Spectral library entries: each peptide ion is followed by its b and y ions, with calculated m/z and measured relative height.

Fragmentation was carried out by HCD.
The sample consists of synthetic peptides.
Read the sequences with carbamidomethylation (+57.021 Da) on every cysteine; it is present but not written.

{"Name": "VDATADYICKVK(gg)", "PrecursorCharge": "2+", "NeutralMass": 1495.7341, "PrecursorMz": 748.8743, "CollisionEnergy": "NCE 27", "mz_array": [215.103, 261.156, 286.140, 360.224, 387.187, 458.225, 488.319, 573.251, 606.308, 641.827, 648.350, 699.340, 736.315, 761.434, 849.399, 924.497, 1009.430, 1039.524, 1110.561, 1137.525, 1211.609, 1236.593, 1282.646], "intensity_array": [340, 709, 360, 230, 190, 50, 290, 180, 160, 130, 949, 100, 130, 689, 140, 559, 40, 999, 729, 140, 370, 400, 120], "assignment": ["b2+", "y1+", "b3+", "y2+", "b4+", "b5+", "y3+", "b6+", "y9++", "y10++", "y4+", "y11++", "b7+", "y5+", "b8+", "y6+", "b9+", "y7+", "y8+", "b10+", "y9+", "b11+", "y10+"]}

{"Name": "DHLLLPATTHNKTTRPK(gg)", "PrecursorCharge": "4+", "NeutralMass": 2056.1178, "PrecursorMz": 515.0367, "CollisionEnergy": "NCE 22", "mz_array": [253.093, 345.203, 366.177, 479.261, 489.267, 515.279, 526.962, 592.345, 598.828, 602.351, 649.352, 684.871, 733.397], "intensity_array": [30, 20, 20, 90, 170, 999, 10, 90, 20, 10, 60, 50, 120], "assignment": ["b2+", "b6++", "b3+", "b4+", "y12+++", "b14+++", "y13+++", "b5+", "y9++", "y15+++", "y10++", "y11++", "y12++"]}

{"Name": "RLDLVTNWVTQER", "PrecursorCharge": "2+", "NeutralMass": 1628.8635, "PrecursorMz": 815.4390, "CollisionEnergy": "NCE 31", "mz_array": [175.119, 270.192, 304.162, 385.219, 432.220, 498.303, 499.775, 517.257, 533.268, 597.372, 599.833, 632.336, 698.420, 728.383, 812.462, 818.416, 932.458, 998.542, 1033.506, 1097.610, 1132.575, 1198.658, 1245.659, 1326.716, 1360.686, 1455.759, 1473.770], "intensity_array": [549, 90, 40, 999, 30, 80, 30, 30, 70, 90, 30, 40, 50, 10, 160, 70, 40, 90, 130, 160, 90, 50, 450, 30, 80, 110, 100], "assignment": ["y1+", "b2+", "y2+", "b3+", "y3+", "b4+", "b8++", "y8++", "y4+", "b5+", "b10++", "y5+", "b6+", "b12++", "b7+", "y6+", "y7+", "b8+", "y8+", "b9+", "y9+", "b10+", "y10+", "b11+", "y11+", "b12+", "y12+"]}